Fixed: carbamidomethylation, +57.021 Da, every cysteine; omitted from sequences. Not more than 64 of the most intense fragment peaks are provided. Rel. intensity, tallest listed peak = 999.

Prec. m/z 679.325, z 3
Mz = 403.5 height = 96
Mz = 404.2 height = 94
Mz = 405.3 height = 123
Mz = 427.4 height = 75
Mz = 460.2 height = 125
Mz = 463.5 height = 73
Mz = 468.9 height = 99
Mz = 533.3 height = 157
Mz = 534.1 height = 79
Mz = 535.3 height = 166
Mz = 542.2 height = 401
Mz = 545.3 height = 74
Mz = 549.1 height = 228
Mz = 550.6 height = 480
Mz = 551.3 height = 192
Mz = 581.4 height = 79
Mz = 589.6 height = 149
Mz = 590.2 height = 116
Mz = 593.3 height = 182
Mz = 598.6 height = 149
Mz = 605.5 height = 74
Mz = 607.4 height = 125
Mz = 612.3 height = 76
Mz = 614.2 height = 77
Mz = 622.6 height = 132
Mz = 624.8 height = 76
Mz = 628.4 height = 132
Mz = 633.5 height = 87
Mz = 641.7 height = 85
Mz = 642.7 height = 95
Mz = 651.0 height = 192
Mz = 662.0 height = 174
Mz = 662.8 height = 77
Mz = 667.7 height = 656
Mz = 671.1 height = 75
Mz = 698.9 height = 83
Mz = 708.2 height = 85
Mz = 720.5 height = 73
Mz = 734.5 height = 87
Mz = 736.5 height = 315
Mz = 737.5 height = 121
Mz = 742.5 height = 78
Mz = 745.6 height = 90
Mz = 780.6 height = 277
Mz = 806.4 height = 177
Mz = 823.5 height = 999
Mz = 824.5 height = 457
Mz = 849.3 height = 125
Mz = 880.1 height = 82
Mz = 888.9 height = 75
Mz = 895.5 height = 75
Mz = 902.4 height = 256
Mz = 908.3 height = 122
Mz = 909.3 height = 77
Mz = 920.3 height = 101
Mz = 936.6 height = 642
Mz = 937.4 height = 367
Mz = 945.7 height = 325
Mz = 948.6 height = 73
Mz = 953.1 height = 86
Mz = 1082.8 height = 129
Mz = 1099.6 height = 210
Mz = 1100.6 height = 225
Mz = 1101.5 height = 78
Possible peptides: {"QKDCNYQYISNSFQIK": "99%"}
PTMs: only the fixed ones | Calculated monoisotopic mass: 2034.9469 Da | Matched intensity: 46% | Bonds covered: 9 of 15 | Neutral mass: 2034.953 Da | Order not shown by the fragments: Q1-Y6, F13-Q14
Fragment assignments: 535.3 = y4 | 736.5 = y6 | 823.5 = y7 | 936.6 = y8 | 468.9 = y8^2 | 1099.6 = y9 | 614.2 = y10^2 | 405.3 = b6^2 | 1100.6 = b8 | 607.4 = b9^2 | 651.0 = b10^2 | 708.2 = b11^2 | 888.9 = b14^2 | 945.7 = b15^2 | 628.4 = b5-18 | 698.9 = b11-18^2 | 742.5 = b12-18^2 | 880.1 = b14-18^2 | 550.6 = y9^2 or b8^2 | 737.5 = y6 isotope | 824.5 = y7 isotope | 1101.5 = b8 isotope

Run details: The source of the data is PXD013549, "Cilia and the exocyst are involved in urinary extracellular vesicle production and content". The sample was obtained from Canis lupus familiaris. The peptides result from digestion with trypsin. Acquisition was done on LTQ Orbitrap Elite. Fragment masses are of low resolution, good to about 0.5 m/z.